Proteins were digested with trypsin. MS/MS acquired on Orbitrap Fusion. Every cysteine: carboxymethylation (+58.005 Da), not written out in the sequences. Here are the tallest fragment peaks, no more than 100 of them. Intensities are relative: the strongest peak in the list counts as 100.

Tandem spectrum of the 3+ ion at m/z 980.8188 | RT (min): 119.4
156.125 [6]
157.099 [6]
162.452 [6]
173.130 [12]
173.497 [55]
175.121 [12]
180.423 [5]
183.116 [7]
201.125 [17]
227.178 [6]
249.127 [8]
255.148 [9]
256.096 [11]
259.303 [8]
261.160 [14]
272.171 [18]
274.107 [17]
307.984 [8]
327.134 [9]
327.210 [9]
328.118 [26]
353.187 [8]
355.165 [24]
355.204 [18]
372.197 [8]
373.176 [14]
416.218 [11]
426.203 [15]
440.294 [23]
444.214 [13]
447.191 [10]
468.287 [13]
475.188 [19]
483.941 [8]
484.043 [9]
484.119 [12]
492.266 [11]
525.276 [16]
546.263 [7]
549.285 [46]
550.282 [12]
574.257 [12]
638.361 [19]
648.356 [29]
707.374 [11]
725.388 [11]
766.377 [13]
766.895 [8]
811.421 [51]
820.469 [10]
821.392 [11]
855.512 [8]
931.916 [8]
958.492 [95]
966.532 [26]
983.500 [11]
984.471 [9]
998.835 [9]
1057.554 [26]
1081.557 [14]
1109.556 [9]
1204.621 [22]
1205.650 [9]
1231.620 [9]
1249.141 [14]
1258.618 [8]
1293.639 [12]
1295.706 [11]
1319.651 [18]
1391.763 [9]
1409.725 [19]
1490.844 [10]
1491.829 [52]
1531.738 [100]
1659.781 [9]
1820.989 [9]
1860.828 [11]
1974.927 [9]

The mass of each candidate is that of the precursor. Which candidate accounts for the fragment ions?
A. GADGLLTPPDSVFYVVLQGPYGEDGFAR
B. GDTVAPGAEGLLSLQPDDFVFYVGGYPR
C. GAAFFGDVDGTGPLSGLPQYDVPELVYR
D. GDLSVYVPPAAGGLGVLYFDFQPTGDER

B, GDTVAPGAEGLLSLQPDDFVFYVGGYPR. Count of matched b and y ions: 2 for A, 19 for B, 2 for C and 2 for D.

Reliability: secure
Peak identities: 157.099 = int. VG | 173.130 = int. TV-CO | 175.121 = y1 | 183.116 = int. TV-H2O | 201.125 = int. TV | 227.178 = int. LL | 255.148 = y2-NH3 | 256.096 = b3-H2O | 272.171 = y2 | 274.107 = b3 | 328.118 = int. PDD | 355.165 = b4-H2O | 373.176 = b4 | 416.218 = a5 | 426.203 = b5-H2O | 444.214 = b5 | 475.188 = int. PDDF | 492.266 = y4 | 525.276 = int. PGAEGL | 549.285 = y5 | 574.257 = int. PDDFV | 648.356 = y6 | 766.377 = y13++ | 811.421 = y7 | 821.392 = y14-H2O++ | 958.492 = y8 | 1057.554 = y9 | 1081.557 = b12 | 1204.621 = y10 | 1249.141 = y23++ | 1319.651 = y11 | 1409.725 = b15 | 1531.738 = y13 | 1659.781 = y14